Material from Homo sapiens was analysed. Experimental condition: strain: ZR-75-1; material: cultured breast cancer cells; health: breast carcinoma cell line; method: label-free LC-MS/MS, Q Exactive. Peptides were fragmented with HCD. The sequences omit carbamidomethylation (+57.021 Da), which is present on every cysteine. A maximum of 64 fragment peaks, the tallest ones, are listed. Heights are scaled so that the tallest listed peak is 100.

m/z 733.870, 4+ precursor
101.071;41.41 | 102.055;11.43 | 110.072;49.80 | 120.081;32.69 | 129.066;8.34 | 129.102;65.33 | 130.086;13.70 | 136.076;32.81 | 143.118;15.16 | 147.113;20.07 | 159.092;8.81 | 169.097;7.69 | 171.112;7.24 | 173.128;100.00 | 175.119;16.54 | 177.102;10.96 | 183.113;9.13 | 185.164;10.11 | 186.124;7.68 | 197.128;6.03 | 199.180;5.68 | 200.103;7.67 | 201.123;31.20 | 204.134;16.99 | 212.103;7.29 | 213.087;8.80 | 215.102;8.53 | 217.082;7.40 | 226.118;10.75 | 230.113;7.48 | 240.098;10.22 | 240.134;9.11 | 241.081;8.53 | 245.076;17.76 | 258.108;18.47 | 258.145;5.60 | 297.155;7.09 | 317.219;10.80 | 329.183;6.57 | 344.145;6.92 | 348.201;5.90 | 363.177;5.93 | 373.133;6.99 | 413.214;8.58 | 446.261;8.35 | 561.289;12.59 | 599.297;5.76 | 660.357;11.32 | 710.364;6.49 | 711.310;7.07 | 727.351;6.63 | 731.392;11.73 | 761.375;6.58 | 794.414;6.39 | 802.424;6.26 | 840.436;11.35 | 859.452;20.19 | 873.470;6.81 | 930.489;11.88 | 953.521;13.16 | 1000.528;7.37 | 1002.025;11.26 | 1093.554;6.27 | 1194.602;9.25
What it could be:
1. SLQEVDEQPQHPLHVTYAGAAVDELGK via the M+1 peak 90%
Calculated monoisotopic mass: 2930.4410 Da | Bond coverage: 15 of 26 | Source protein: Phosphatidylethanolamine-binding protein 1 (PEBP1, P30086) | Taxon: Homo sapiens | Order taken from the database: S1-L2, E4-Q8, P9-V15
Peaks accounted for: a(2) (173.13); y(1)-18 (129.10); imm H (110.07); imm Q (101.07); imm Y (136.08); b(2) (201.12); y(9) (859.45); y(1) (147.11); int. QE (258.11); int. DE (245.08); y(2) (204.13); int. AV-28 (143.12); y(1)-17 (130.09); y(5) (561.29); y(10) (930.49); y(7) (731.39); imm E (102.06); y(6) (660.36); y(19)^2 (1002.03); y(3) (317.22); int. QP (226.12); int. QE-18 (240.10); y(12) (1194.60); b(2)-18 (183.11); int. VD (215.10); y(4) (446.26); int. AG (129.07); y(2)-18 (186.12); int. AGA (200.10); int. QE-28 (230.11); int. DE-28 (217.08); int. AV (171.11); int. DEQ (373.13); int. EVD (344.15); b(3) (329.18); y(11) (1093.55); y(8) (802.42); int. PQH (363.18); int. HPL (348.20)